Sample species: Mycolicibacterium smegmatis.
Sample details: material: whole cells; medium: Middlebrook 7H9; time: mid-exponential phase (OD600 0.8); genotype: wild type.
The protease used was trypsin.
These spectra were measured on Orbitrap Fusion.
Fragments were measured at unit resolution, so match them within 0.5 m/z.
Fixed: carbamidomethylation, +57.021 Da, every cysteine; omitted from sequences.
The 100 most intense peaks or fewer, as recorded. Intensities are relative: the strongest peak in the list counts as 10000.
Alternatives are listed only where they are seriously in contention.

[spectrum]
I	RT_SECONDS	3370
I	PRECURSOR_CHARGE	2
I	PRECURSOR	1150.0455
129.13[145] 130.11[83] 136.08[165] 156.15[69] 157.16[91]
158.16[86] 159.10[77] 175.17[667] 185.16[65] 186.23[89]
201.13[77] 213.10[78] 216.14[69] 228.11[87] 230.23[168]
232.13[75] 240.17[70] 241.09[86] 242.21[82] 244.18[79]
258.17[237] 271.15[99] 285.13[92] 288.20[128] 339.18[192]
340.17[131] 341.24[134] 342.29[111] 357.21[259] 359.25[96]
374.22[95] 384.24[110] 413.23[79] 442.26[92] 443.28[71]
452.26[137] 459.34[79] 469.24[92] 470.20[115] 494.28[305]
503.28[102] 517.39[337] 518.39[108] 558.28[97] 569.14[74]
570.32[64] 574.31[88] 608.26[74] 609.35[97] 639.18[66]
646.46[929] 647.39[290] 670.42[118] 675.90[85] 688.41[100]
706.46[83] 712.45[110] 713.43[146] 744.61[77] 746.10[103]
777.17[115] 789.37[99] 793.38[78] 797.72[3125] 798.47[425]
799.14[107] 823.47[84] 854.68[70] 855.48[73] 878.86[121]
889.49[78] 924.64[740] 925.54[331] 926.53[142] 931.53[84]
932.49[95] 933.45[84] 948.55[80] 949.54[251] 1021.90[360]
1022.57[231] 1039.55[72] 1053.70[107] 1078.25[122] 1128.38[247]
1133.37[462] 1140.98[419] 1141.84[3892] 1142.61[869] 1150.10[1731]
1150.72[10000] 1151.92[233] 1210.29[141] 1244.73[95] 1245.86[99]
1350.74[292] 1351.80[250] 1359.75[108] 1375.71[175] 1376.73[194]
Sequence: QEVYADSRPLTDYDETGALR (confidence 99%)
Theoretical neutral mass: 2298.0764 Da
Bond coverage: 12 of 19
Taxon: Mycolicibacterium smegmatis
Assignments: 175.17 y1; 288.20 y2; 359.25 y3; 517.39 y5; 646.46 y6; 924.64 y8; 1039.55 y9; 1350.74 y12; 675.90 y12^2; 797.72 y14^2; 1021.90 y18^2; 258.17 b2; 357.21 b3; 706.46 b6; 793.38 b7; 949.54 b8; 1375.71 b12; 157.16 y1-H2O; 1022.57 y9-NH3; 240.17 b2-H2O; 241.09 b2-NH3; 339.18 b3-H2O; 503.28 b4-NH3; 574.31 b5-NH3; 688.41 b6-H2O; 931.53 b8-H2O; 932.49 b8-NH3; 230.23 a2; 1140.98 prec-H2O^2; 136.08 immonium Y; 518.39 y5 M+1; 647.39 y6 M+1; 925.54 y8 M+1; 1351.80 y12 M+1